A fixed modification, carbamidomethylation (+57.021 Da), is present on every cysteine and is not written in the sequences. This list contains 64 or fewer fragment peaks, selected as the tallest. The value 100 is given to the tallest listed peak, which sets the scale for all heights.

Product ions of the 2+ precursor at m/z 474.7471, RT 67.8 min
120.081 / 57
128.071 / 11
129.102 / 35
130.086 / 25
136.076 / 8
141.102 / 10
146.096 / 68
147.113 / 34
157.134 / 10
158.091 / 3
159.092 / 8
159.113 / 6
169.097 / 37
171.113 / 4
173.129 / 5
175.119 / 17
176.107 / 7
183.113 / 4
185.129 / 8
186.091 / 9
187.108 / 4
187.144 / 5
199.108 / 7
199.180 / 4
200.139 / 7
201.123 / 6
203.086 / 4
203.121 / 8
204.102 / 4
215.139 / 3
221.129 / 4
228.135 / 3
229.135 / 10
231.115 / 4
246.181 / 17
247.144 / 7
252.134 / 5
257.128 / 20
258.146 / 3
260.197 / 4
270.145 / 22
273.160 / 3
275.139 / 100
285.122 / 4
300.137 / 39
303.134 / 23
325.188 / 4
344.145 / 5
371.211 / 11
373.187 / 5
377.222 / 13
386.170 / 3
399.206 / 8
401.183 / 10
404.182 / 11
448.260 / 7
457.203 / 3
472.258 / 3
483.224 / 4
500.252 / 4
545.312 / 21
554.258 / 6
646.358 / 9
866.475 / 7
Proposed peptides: {"[Delta:H(2)C(2)]-EFTPAMVK": 0.80}
Measured neutral mass: 947.480 Da
What each peak is:
ion	m/z
immonium F	120.081
a1	128.071
y1-H2O	129.102
y1-NH3	130.086
PA-CO internal	141.102
y1	147.113
PA internal	169.097
TP-CO internal	171.113
TP internal	199.108
AM internal	203.086
MV-CO internal	203.121
MV internal	231.115
y2	246.181
TPA-H2O internal	252.134
TPA internal	270.145
y5++	273.160
a2	275.139
b2-H2O	285.122
PAM internal	300.137
b2	303.134
y3	377.222
b3-H2O	386.170
PAMV internal	399.206
TPAM internal	401.183
b3	404.182
y4	448.260
b4-H2O	483.224
y5	545.312
b5-H2O	554.258
y6	646.358

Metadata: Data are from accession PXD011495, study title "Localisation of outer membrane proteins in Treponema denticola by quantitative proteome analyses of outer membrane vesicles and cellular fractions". Origin (species): Treponema denticola ATCC 35405. Sample details: strain: ATCC 35405. Protease used: trypsin. The spectra were recorded on Q Exactive.